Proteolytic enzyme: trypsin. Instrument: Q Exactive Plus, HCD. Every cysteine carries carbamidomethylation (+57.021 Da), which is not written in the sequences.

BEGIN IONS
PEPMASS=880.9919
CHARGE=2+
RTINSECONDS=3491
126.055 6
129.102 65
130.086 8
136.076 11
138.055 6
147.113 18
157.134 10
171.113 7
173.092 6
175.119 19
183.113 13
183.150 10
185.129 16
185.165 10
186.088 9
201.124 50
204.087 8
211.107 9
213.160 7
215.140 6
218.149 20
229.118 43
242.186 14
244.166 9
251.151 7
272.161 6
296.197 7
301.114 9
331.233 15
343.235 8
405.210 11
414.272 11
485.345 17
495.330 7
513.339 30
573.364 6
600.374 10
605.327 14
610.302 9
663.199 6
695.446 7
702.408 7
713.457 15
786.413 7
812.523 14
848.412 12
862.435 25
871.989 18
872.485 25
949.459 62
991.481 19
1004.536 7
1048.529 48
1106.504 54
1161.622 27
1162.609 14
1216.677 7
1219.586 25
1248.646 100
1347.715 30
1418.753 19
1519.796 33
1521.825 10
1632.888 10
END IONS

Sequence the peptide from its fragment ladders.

The precursor m/z of 880.9919 at charge 2+ translates to a neutral mass of 1759.969 Da.

Start at 19.018 (water plus a proton) and follow the y series from the C-terminus:
y1 175.119: +156.101 = R
y3 405.210: +230.091 = possibly E + T, or M + V
y5 605.327: +200.117 = possibly L/I + S, or T + V
y7 848.412: +243.085 = possibly D + Q, or E + N, or G + W
y8 949.459: +101.047 = T
y9 1048.529: +99.070 = V
y10 1161.622: +113.093 = L/I
y11 1248.646: +87.024 = S
y12 1347.715: +99.069 = V
y13 1418.753: +71.038 = A
y14 1519.796: +101.043 = T
y15 1632.888: +113.092 = L/I
Delta (MH+ - last y): 128.09 = K

For the b series, read from the N-terminus and start from a proton (1.007):
b2 242.186: +241.179 = possibly K + L/I
b3 343.235: +101.049 = T
b4 414.272: +71.037 = A
b5 513.339: +99.067 = V
b6 600.374: +87.035 = S
b7 713.457: +113.083 = L/I
b8 812.523: +99.066 = V

These singly charged ions give only part of the sequence: KLTAVSLVT(243.085 Da)(200.117 Da)(230.091 Da)R. Mass does not tell L from I, so L stands for either.

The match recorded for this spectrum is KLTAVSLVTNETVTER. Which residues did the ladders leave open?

243.085 = NE (calculated 243.086)
200.117 = TV (calculated 200.116)
230.091 = TE (calculated 230.090)
The whole peptide comes to 1759.968 Da, against 1759.969 measured.

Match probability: 99%
Peak labels:
m/z 171.11: int(AV)
m/z 173.09: int(TA)
m/z 175.12: y1
m/z 183.11: int(SL-H2O)
m/z 185.17: int(LV-CO)
m/z 201.12: int(SL)
m/z 213.16: int(LV)
m/z 215.14: int(LT)
m/z 242.19: b2
m/z 272.16: int(TAV)
m/z 343.24: b3
m/z 405.21: y3
m/z 414.27: b4
m/z 485.35: a5
m/z 495.33: b5-H2O
m/z 513.34: b5
m/z 600.37: b6
m/z 605.33: y5
m/z 695.45: b7-H2O
m/z 713.46: b7
m/z 812.52: b8
m/z 848.41: y7
m/z 871.99: parent-H2O 2+
m/z 872.49: parent-NH3 2+
m/z 949.46: y8
m/z 1048.53: y9
m/z 1161.62: y10
m/z 1248.65: y11
m/z 1347.72: y12
m/z 1418.75: y13
m/z 1519.80: y14
m/z 1632.89: y15